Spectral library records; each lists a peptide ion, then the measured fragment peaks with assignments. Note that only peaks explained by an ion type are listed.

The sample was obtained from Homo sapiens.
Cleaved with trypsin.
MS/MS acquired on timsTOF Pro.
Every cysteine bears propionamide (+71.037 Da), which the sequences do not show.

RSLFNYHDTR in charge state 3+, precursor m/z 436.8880
253.092 18 [int(HD)];
276.168 57 [y2];
329.229 30 [a3];
357.227 66 [b3];
374.169 12 [y3-NH3];
391.196 50 [y3];
476.301 51 [a4];
504.295 81 [b4];
511.228 13 [y4-NH3];
528.255 100 [y4];
601.312 30 [b5-NH3];
618.337 91 [b5];
691.320 32 [y5];
753.404 77 [a6];
764.379 15 [b6-NH3];
781.398 18 [b6];
805.358 13 [y6]
Estimated probability: 99%